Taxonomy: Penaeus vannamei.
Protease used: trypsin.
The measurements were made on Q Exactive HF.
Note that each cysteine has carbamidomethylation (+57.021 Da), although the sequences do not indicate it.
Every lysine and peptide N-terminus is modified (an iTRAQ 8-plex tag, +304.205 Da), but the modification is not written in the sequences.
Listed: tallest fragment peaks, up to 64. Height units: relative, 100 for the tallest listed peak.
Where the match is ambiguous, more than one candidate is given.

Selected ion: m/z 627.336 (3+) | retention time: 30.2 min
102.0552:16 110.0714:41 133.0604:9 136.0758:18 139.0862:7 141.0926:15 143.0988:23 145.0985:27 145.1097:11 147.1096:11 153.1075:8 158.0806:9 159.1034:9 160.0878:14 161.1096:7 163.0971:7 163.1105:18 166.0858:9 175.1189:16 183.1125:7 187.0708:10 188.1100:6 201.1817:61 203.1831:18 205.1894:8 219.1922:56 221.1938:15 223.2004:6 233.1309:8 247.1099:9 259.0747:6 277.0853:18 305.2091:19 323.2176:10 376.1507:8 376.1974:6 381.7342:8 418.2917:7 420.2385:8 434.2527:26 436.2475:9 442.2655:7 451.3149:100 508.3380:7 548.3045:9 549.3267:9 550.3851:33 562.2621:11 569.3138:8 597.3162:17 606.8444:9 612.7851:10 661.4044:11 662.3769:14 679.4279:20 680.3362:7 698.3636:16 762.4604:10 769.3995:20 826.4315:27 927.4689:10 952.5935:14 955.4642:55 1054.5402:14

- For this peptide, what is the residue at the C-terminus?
  K = lysine.

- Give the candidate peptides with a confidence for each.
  {"EYTAGEVM[Oxidation]EVK": "almost certain, 99%"}

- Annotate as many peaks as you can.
  102.0552: immonium E; 136.0758: immonium Y; 305.2091: cleaved tag; 376.1507: int. EVM[Oxidation]; 434.2527: b1; 451.3149: y1; 550.3851: y2; 597.3162: b2; 679.4279: y3; 698.3636: b3; 762.4604: y4-CH4SO; 769.3995: b4; 927.4689: a6; 955.4642: b6; 1054.5402: b7

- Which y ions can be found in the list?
  y1, y2 and y3.

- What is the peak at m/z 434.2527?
  For m/z 434.2527, the assignment is b1: the first residue (E), charge 1+.